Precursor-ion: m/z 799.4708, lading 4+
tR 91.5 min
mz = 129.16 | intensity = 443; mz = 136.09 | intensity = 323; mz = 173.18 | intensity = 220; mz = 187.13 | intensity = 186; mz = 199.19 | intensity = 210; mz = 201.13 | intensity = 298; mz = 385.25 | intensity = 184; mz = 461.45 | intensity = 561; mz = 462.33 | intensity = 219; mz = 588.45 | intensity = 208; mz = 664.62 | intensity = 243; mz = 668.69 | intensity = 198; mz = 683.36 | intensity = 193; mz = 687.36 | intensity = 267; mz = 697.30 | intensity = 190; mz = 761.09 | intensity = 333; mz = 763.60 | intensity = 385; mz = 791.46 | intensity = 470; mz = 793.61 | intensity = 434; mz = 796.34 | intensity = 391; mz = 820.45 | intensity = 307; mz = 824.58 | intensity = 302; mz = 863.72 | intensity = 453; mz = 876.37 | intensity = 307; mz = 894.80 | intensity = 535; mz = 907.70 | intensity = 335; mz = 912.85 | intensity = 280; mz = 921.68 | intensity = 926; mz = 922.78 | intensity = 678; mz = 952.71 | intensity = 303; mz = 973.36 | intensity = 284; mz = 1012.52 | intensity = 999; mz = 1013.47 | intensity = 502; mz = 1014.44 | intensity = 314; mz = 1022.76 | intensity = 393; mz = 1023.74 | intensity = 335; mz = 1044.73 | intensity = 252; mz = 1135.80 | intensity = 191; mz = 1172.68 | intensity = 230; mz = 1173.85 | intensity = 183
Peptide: VTLATLKMSVQPTVSLGGFEITPPVVLRLK (90%)
Modifications: none
Chemical formula: C147H252N36O40S
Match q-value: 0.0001
Protein match: Nucleophosmin (NPM1, P06748)
Location: 74-103
Organism: Homo sapiens
Observed mass: 3193.854 Da
Stretches of unproven order: V1-T2, L3-A4, T5-V10, P12-T13, G17-E20, P24-K30
Labelled peaks:
129.16: y1-H2O
173.18: a2
201.13: b2
385.25: b4
461.45: y8²⁺
763.60: y14²⁺
820.45: y15²⁺
824.58: y7
863.72: y16²⁺
912.85: y17²⁺
921.68: y8
922.78: y8+i
1012.52: y19²⁺
1022.76: y9
1044.73: b10
1135.80: y10
1172.68: b11
1173.85: b11+i

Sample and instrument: Sampled organism(s): Homo sapiens. Experimental condition: strain: HEK293T; material: cells; extract: GFP-Trap immunoprecipitate, on-bead tryptic digest. enzyme=trypsin. Data were collected with HCD fragmentation on Orbitrap Fusion. Fragment masses are of low resolution, good to about 0.5 m/z.